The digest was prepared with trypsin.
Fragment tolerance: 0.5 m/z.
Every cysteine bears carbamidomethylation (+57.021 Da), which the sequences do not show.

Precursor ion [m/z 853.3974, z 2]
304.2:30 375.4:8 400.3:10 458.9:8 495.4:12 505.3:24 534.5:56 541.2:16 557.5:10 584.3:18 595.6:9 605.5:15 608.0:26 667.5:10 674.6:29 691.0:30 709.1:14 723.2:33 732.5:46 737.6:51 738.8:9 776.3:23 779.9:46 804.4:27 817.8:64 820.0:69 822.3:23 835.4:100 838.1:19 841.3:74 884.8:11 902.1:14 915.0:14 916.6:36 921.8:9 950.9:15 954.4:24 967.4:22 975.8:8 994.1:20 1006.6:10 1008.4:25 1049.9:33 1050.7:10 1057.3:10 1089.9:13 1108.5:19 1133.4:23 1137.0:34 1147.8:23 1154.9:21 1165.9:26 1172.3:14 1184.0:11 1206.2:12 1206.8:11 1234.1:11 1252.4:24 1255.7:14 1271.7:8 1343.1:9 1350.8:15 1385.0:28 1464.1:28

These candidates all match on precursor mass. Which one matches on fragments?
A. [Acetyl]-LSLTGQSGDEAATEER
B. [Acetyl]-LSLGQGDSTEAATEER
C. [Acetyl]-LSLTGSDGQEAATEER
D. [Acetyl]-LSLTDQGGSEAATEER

Candidate B. Totals of matched b and y ions: 8 for A, 11 for B, 9 for C and 9 for D.

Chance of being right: 85%
Fragment matches: 304.2 = y2 +ER | 534.5 = y4 +TE | 605.5 = y5 +A | 1108.5 = y10 | 1165.9 = y11 +G | 1350.8 = y13 +GQ | 1464.1 = y14 +L | 732.5 = y14++ | 776.3 = y15++ +S | 975.8 = y9-H2O | 1147.8 = y11-H2O | 884.8 = b9-NH3 | 1154.9 = b12-H2O | 1255.7 = b13-H2O